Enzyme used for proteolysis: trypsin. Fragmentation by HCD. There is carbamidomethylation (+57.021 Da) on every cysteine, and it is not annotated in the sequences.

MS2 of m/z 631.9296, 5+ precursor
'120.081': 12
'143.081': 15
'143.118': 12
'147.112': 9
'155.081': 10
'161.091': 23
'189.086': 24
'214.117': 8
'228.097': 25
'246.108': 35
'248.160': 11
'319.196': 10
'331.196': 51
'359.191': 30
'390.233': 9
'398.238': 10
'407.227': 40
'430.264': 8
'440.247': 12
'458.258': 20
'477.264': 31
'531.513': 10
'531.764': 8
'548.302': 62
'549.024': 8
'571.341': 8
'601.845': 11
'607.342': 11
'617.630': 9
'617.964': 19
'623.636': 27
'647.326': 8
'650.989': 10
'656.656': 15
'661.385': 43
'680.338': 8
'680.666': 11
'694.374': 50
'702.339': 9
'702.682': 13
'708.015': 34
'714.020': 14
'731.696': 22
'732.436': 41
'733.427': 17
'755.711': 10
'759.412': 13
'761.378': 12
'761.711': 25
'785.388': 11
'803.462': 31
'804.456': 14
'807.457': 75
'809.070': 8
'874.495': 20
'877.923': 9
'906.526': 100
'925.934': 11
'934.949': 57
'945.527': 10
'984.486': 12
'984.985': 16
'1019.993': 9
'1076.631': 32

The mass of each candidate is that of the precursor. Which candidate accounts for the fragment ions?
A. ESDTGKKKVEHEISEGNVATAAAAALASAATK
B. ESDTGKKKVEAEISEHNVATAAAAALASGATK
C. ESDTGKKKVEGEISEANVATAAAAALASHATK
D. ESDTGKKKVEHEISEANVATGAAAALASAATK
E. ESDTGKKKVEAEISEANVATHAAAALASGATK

A, namely ESDTGKKKVEHEISEGNVATAAAAALASAATK. b and y ions matched: 20 for A, 5 for B, 4 for C, 14 for D and 4 for E.

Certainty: 99%
Fragment annotation: 147.112: y1, 248.160: y2, 319.196: y3, 390.233: y4, 477.264: y5, 548.302: y6, 661.385: y7, 331.196: y7(2+), 803.462: y9, 874.495: y10, 945.527: y11, 877.923: b16(2+), 934.949: b17(2+), 623.636: b17(3+), 984.486: b18(2+), 656.656: b18(3+), 1019.993: b19(2+), 680.338: b19(3+), 714.020: b20(3+), 761.378: b22(3+), 925.934: b17-18(2+), 189.086: a2, 214.117: internal AAA, 761.711: b22(3+) iso1, 984.985: b18(2+) iso1
Likely co-fragmented peptide: TSGIVLSSLPYK (2+, m/z 632.86): 246.108: b3, 359.191: b4, 407.227: y3, 458.258: b5, 571.341: b6, 607.342: y5, 694.374: y6, 807.457: y7, 906.526: y8, 1076.631: y10